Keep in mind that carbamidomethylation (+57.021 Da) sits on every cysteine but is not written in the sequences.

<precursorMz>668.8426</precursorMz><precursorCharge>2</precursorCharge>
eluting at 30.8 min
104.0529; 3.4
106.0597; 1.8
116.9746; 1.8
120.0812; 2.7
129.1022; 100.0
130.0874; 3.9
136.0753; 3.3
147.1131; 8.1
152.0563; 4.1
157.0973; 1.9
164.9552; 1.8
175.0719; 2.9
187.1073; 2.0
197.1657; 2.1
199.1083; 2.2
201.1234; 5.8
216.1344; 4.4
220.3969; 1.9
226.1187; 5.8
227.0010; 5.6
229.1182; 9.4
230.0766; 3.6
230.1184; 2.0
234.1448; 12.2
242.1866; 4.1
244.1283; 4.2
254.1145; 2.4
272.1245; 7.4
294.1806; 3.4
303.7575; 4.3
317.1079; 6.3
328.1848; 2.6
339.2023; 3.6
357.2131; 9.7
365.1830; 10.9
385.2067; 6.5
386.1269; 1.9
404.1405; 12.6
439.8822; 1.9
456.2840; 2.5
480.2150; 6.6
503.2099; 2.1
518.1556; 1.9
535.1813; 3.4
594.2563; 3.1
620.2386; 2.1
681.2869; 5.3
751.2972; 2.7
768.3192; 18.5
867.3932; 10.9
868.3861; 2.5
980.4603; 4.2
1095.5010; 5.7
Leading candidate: IKDLVSSNDMSK (confidence 99%)
Molecular formula: C55H97N15O21S
Calculated mass: 1335.6704 Da
Bonds covered: 10 of 11
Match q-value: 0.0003
Fragment annotation: y1 = 147.11 | y2 = 234.14 | y3 = 365.18 | y4 = 480.22 | y5 = 594.26 | y6 = 681.29 | y7 = 768.32 | y8 = 867.39 | y10 = 1095.50 | b2 = 242.19 | b3 = 357.21 | y1-H2O = 129.10 | y1-NH3 = 130.09 | y2-H2O = 216.13 | y7-NH3 = 751.30 | b3-H2O = 339.20 | int SND = 317.11 | int DLV = 328.18 | int SSND = 404.14 | int KDLV = 456.28 | immonium M = 104.05

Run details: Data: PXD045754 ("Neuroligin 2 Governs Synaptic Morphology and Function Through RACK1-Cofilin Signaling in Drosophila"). The sample was taken from Drosophila melanogaster. Sample conditions: extract: affinity pull-down. Digestion: trypsin. Instrument: Q Exactive (fragmentation by HCD).